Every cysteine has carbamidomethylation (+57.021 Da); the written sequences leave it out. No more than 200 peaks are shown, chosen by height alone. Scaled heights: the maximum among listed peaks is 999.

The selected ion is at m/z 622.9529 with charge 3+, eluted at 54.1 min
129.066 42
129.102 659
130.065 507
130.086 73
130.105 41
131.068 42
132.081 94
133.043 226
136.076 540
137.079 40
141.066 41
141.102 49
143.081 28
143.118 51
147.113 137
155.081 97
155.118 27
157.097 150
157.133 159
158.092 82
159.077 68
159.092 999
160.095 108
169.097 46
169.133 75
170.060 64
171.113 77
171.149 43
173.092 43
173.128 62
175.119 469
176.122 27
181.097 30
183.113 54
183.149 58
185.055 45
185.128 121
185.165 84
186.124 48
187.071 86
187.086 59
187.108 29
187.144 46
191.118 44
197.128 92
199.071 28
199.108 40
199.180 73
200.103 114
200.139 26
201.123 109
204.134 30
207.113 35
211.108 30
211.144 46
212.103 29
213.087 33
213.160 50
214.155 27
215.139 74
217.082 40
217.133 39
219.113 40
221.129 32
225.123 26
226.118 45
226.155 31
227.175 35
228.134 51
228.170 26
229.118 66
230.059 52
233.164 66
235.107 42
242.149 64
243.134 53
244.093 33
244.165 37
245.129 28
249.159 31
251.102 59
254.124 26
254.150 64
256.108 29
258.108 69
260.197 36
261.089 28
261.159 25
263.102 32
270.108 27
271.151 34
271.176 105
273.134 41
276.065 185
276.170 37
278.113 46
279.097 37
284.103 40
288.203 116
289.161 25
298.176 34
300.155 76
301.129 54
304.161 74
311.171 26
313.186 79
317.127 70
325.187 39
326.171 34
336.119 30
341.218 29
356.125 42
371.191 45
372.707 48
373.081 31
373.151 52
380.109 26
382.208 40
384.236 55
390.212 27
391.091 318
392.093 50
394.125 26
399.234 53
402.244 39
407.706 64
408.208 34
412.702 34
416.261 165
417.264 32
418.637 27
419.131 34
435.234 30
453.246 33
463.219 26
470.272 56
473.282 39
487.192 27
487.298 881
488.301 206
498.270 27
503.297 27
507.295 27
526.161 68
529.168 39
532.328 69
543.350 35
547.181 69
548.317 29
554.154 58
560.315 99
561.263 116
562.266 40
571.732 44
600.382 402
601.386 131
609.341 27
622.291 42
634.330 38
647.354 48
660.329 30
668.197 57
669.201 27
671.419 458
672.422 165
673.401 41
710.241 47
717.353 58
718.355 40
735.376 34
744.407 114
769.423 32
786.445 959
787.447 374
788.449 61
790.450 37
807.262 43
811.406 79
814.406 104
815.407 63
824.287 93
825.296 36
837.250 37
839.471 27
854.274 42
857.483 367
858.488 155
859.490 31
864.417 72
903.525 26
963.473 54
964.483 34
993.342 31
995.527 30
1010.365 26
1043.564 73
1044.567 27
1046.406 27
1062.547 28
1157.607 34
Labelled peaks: 129.10 [a2] | 130.11 [a2+i] | 133.04 [C(cam) immonium] | 136.08 [Y immonium] | 137.08 [Y immonium+i] | 157.10 [b2] | 157.13 [AI-CO internal] | 158.09 [y1-NH3] | 159.08 [AD-CO internal] | 159.09 [W immonium] | 160.10 [W immonium+i] | 175.12 [y1] | 176.12 [y1+i] | 185.13 [AI internal] | 187.07 [AD internal] | 200.10 [AQ internal] | 214.16 [QL-CO internal] | 242.15 [QL internal] | 251.10 [DY-CO internal] | 258.11 [ADA internal] | 271.18 [y2-NH3] | 273.13 [NW-CO internal] | 276.07 [CD internal] | 278.11 [YN internal] | 279.10 [DY internal] | 288.20 [y2] | 300.16 [DAI internal] | 301.13 [NW internal] | 313.19 [IAQ internal] | 317.13 [b3] | 371.19 [ADAI internal] | 373.15 [WAD internal] | 391.09 [CDD internal] | 392.09 [CDD internal+i] | 394.13 [DDY internal] | 399.23 [y3-NH3] | 416.26 [y3] | 417.26 [y3+i] | 470.27 [y4-NH3] | 487.19 [NWAD internal] | 487.30 [y4] | 488.30 [y4+i] | 529.17 [b5-H2O] | 547.18 [b5] | 554.15 [CDDY internal] | 600.38 [y5] | 601.39 [y5+i] | 671.42 [y6] | 672.42 [y6+i] | 710.24 [b6] | 769.42 [y7-NH3] | 786.45 [y7] | 787.45 [y7+i] | 788.45 [y7+2i] | 807.26 [b7-NH3] | 824.29 [b7] | 825.30 [b7+i] | 839.47 [y8-H2O] | 857.48 [y8] | 858.49 [y8+i] | 859.49 [y8+2i] | 993.34 [b8-NH3] | 1010.37 [b8] | 1043.56 [y9] | 1044.57 [y9+i] | 1157.61 [y10]
Leading candidate: GVCDDYNWADAIAQLR
Confidence: 99%
Other possibilities: none
Mods: only the fixed ones; Chemical formula: C80H119N23O27S; Error: +0.1 ppm; Bonds covered: 13 of 15; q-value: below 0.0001; Protein match: Uridylate kinase (pyrH, B6EK55); Position in protein: 112-127; Organism: Aliivibrio salmonicida

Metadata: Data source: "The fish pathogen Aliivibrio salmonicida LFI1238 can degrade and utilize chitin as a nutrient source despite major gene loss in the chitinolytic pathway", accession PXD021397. organism=Aliivibrio salmonicida LFI1238. Sample conditions: strain: LFI1238; medium: minimal medium with 1% beta-chitin as sole carbon source; time: mid-exponential phase. Proteins were subjected to digestion with trypsin. Spectra were acquired by HCD fragmentation; the instrument was Q Exactive.